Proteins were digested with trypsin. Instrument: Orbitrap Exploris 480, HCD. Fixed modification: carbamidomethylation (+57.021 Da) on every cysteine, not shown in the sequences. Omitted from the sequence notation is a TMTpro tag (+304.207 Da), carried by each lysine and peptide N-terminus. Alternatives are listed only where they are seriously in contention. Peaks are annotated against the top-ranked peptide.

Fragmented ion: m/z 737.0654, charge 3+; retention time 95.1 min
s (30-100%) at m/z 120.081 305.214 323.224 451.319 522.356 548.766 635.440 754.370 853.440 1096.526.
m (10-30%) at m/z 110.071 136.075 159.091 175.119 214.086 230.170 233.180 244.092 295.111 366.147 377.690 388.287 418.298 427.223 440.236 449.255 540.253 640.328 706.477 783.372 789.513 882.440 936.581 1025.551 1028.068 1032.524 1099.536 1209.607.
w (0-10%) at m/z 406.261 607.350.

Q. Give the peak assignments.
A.
120.081 → Imm-F
244.092 → int. NE
295.111 → int. FM[Oxidation]
305.214 → intact tag
366.147 → int. FM[Oxidation]A
406.261 → b1
451.319 → y1
522.356 → y2
635.440 → y3
640.328 → b3
706.477 → y4
754.370 → b4
789.513 → y5-CH4SO
853.440 → b5
936.581 → y6-CH4SO
1032.524 → b7-CH4SO
1096.526 → b7
1209.607 → b8

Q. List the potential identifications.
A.
1) TSM[Oxidation]NVNEIFM[Oxidation]AIAK [0.99]

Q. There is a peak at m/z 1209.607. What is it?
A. m/z 1209.607 is b8: the first 8 residues (TSMNVNEI), charge 1+.

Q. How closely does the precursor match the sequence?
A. From the calculated m/z, 737.0666, an error of -1.6 ppm follows.

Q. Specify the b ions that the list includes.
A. b1, b3, b4, b5, b7 and b8.